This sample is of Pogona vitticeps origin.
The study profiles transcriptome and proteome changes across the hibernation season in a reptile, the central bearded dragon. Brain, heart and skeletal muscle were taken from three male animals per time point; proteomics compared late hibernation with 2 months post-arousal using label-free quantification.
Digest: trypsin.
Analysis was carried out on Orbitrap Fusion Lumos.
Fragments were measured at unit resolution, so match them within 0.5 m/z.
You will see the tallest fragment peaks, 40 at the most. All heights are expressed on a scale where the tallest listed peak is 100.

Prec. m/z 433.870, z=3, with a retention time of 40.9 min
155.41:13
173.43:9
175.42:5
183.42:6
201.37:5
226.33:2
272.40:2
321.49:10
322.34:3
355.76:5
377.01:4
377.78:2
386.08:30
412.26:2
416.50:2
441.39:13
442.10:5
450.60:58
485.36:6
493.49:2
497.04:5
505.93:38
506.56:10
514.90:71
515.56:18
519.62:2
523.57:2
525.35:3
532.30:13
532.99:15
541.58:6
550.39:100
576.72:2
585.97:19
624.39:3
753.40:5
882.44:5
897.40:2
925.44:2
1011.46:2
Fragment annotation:
175.42 y1 +R
485.36 y3 +YF
386.08 y5++ +ER
450.60 y6++ +E
514.90 y7++ +E
550.39 y8++ +A
585.97 y9++ +A
201.37 b2 +EA
272.40 b3 +A
377.01 y5-H2O++
441.39 y6-H2O++
505.93 y7-H2O++
541.58 y8-H2O++
183.42 b2-H2O
173.43 a2
321.49 b6-H2O++ or y4++
Hits: {"EAAEEERYFR": "confident"}
PTMs: none | Molecular formula: C56H82N16O20 | Monoisotopic mass: 1298.5891 Da | Matched intensity: 75% | Backbone bonds with an ion: 7 of 9 | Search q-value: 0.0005